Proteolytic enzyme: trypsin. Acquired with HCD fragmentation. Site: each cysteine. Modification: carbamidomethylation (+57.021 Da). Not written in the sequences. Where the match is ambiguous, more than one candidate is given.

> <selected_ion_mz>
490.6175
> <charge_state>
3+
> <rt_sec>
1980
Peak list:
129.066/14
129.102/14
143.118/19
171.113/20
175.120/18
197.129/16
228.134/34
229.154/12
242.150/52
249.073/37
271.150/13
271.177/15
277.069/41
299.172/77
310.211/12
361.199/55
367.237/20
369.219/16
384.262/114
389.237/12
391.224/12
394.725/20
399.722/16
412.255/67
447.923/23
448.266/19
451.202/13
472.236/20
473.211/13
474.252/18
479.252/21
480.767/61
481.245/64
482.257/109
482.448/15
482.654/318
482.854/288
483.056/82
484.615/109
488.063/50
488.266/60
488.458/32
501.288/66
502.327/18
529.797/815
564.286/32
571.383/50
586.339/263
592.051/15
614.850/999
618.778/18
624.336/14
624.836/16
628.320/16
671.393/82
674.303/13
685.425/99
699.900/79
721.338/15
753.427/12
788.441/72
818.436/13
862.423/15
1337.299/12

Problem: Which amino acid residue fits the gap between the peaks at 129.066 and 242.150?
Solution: A residue mass of 113.084, that of leucine or isoleucine (L/I), matches the observed gap of 113.084.

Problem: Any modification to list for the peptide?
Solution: No reportable modification.

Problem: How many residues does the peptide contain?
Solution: The peptide is 15 residues long.

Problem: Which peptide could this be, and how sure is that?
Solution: AGLGLGGRPPPQPPR
ID confidence: 99%
Runners-up: n/a

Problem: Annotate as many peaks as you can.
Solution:
| m/z | ion |
|---|---|
| 129.066 | b2 |
| 143.118 | internal GL-CO |
| 171.113 | internal GL |
| 175.120 | y1 |
| 228.134 | internal GLG |
| 242.150 | b3 |
| 271.150 | internal GGR |
| 271.177 | a4 |
| 299.172 | b4 |
| 384.262 | a5 |
| 394.725 | y7++ |
| 412.255 | b5 |
| 448.266 | internal RPPP |
| 484.615 | p-H2O+++ |
| 501.288 | y9++ |
| 529.797 | y10++ |
| 586.339 | y11++ |
| 614.850 | y12++ |
| 671.393 | y13++ |
| 699.900 | y14++ |
| 788.441 | y7 |

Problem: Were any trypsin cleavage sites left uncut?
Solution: There are none.

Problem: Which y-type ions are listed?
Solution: y1, y7, y9, y10, y11, y12, y13 and y14.

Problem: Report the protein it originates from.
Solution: Uncharacterized protein C1orf122 (C1orf122, Q6ZSJ8), residues 22 to 36.

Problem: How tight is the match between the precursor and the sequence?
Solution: Taking 490.6160 as the calculated m/z, the error equals +3.0 ppm.